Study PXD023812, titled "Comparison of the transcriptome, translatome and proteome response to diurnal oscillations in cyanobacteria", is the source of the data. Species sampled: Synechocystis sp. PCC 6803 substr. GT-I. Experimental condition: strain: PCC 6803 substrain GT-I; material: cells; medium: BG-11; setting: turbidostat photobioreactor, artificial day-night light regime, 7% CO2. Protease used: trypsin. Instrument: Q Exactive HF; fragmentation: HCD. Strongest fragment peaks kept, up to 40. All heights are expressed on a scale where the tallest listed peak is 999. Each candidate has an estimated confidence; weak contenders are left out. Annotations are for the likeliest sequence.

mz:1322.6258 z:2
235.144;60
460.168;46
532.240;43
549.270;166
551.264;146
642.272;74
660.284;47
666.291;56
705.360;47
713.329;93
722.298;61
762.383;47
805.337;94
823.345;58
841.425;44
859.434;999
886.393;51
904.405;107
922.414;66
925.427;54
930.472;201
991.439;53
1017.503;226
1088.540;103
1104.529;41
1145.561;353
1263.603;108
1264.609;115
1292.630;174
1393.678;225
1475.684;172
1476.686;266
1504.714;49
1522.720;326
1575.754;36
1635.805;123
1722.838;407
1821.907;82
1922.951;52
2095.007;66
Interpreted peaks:
549.270,y4
705.360,y6 +GV
762.383,y7 +G
859.434,y8 +P
930.472,y9 +A
1017.503,y10 +S
1088.540,y11 +A
1145.561,y12 +G
1292.630,y13 +F
1393.678,y14 +T
1522.720,y15 +E
1635.805,y16 +I
1722.838,y17 +S
1821.907,y18 +V
1922.951,y19 +T
2095.007,y21 +GD
722.298,b7
823.345,b8 +T
922.414,b9 +V
841.425,y8-18
1504.714,y15-18
532.240,b5-18
805.337,b8-18
904.405,b9-18
991.439,b10-18
1104.529,b11-18
235.144,a2
Match: YVGTEGDTVSIETFGASAPGGVC[+57.0215]LEK
Match probability: 99%
Molecular formula: C114H178N28O42S | Calculated monoisotopic mass: 2643.2374 Da | Cleavages seen: 16 of 25 | From protein: Transketolase (tktA, P73282) | Protein positions: 628-653 | Species: Synechocystis sp. | Order taken from the database: Y1-E5, G6-D7, G21-V22, C23-K26
Probable second peptide in the scan: AINESDM[+15.9949]C[+57.0215]MVPDPNTATIDPFC[+57.0215]K (2+), giving y4 551.264, y5 666.291, y11 1263.603, y13 1475.684